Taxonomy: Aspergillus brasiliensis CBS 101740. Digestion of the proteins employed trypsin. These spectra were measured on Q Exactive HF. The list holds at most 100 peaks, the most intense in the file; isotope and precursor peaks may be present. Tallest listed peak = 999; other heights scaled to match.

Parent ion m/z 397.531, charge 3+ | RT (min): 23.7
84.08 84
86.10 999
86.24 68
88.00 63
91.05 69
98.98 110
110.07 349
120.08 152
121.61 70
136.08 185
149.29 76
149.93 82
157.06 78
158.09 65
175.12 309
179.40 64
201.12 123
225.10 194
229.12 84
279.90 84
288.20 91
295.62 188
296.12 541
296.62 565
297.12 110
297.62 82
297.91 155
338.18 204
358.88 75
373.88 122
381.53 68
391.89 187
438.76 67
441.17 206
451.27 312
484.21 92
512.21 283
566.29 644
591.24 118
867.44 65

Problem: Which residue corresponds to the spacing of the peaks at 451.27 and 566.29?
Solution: The residue mass of aspartate (D) is 115.03, which matches the gap of 115.02.

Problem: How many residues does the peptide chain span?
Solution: 10 residues long.

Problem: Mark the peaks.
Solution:
ion	m/z
y(1)	175.12
y(2)	338.18
y(3)	451.27
y(4)	566.29
b(2)	225.10
b(4)	441.17
b(5)	512.21
y(1)-NH3	158.09
a(5)	484.21
int. ID-CO	201.12
int. ID	229.12
immonium L/I	86.10
immonium H	110.07
immonium Y	136.08

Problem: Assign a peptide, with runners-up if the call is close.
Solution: HSSEAIDLYR, near certain, 99%

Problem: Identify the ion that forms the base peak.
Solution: The peak at m/z 86.10 is immonium L/I: the immonium ion of leucine or isoleucine.

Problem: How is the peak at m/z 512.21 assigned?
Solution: m/z 512.21 is due to b(5), that is, the first 5 residues (HSSEA), charge 1+.